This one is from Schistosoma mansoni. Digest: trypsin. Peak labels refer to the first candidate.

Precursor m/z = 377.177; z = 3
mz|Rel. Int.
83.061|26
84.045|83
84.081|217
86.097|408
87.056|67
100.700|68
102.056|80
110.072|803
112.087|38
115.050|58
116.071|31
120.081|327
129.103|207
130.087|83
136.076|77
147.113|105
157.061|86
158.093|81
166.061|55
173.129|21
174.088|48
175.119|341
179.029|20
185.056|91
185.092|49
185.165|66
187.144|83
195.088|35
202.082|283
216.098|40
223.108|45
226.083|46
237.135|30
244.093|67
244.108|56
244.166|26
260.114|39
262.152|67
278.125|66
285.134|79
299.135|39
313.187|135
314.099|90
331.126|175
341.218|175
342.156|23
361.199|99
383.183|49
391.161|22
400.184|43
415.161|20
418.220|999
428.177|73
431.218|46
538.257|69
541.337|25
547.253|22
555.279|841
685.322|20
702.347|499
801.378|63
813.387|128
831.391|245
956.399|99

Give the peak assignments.
y(1) 175.119 | y(2) 361.199 | y(3) 418.220 | y(4) 555.279 | y(5) 702.347 | y(6) 831.391 | b(2) 185.092 | b(3) 299.135 | b(4) 428.177 | y(1)-NH3 158.093 | y(4)-NH3 538.257 | y(5)-NH3 685.322 | y(6)-H2O 813.387 | a(4) 400.184 | internal-SN-CO 174.088 | internal-HG 195.088 | internal-SN 202.082 | internal-NE-CO 216.098 | internal-NE-H2O 226.083 | internal-NE 244.093 | internal-GW 244.108 | internal-FH 285.134 | internal-SNE 331.126 | internal-FHG 342.156 | internal-NEF 391.161 | immonium E-H2O 84.045 | immonium N 87.056 | immonium E 102.056 | immonium H 110.072 | immonium R-NH3 112.087 | immonium F 120.081

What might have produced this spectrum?
PSNEFHGWR (99%)